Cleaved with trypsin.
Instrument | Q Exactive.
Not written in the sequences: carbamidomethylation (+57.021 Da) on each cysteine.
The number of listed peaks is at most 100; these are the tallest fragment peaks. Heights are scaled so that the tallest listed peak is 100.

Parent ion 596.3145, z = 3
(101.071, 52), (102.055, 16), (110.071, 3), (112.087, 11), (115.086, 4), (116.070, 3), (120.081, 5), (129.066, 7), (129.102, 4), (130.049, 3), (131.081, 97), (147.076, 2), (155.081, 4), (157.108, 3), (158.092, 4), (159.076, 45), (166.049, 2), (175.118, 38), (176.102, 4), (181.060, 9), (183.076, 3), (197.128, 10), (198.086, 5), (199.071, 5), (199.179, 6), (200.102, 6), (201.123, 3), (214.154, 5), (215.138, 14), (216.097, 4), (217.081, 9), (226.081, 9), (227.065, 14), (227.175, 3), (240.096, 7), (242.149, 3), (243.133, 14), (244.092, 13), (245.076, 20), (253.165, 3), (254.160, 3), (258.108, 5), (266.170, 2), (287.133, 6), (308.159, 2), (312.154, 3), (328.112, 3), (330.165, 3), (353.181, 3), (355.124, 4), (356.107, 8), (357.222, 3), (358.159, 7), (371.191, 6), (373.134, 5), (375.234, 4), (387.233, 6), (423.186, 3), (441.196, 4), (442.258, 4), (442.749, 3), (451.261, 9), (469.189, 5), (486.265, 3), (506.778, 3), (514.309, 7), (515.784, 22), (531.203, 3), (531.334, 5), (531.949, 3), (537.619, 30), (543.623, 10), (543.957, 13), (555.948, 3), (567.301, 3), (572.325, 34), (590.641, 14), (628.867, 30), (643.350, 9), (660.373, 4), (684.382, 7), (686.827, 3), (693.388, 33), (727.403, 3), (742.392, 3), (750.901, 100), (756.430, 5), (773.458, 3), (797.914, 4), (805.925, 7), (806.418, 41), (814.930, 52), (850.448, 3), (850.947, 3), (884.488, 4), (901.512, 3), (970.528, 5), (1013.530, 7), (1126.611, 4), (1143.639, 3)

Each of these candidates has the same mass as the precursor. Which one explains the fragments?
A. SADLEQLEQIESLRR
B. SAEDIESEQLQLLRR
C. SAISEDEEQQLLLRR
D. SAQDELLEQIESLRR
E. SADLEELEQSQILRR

Chosen: D (SAQDELLEQIESLRR).

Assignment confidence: 99%
Fragment matches: y1+ at 175.118, y4+ at 531.334, y4++ at 266.170, y5+ at 660.373, y6+ at 773.458, y6++ at 387.233, y7+ at 901.512, y7++ at 451.261, y8++ at 515.784, y9+ at 1143.639, y9++ at 572.325, y10++ at 628.867, y11++ at 693.388, y12++ at 750.901, y13++ at 814.930, y13+++ at 543.623, y14++ at 850.448, y14+++ at 567.301, b2+ at 159.076, b3+ at 287.133, b5+ at 531.203, y1-H2O+ at 157.108, y1-NH3+ at 158.092, y4-NH3+ at 514.309, y5-NH3+ at 643.350, y6-NH3+ at 756.430, y7-NH3+ at 884.488, y7-H2O++ at 442.258, y7-NH3++ at 442.749, y8-NH3+ at 1013.530, y8-H2O++ at 506.778, y9-NH3+ at 1126.611, y11-H2O++ at 684.382, y12-NH3++ at 742.392, y13-H2O++ at 805.925, y13-NH3++ at 806.418, a2+ at 131.081, p-NH3+++ at 590.641, internal-ES-H2O at 199.071, internal-LL-CO at 199.179, internal-AQ at 200.102, internal-SL at 201.123, internal-QI-CO at 214.154, internal-EL-CO at 215.138, internal-QD-CO at 216.097, internal-ES at 217.081, internal-DE-H2O at 227.065, internal-LL at 227.175, internal-EQ-H2O at 240.096, internal-QI at 242.149, internal-EL at 243.133, internal-QD at 244.092, internal-DE at 245.076, internal-EQ at 258.108, internal-IES-H2O at 312.154, internal-IES at 330.165, internal-LEQ-H2O at 353.181, internal-QDE-H2O at 355.124, internal-SLR at 357.222, internal-DEL at 358.159, internal-LEQ at 371.191, internal-QDE at 373.134, internal-ESLR at 486.265, imm(Q) at 101.071, imm(E) at 102.055, imm(R-NH3) at 112.087, y13+++ iso1 at 543.957, y14++ iso1 at 850.947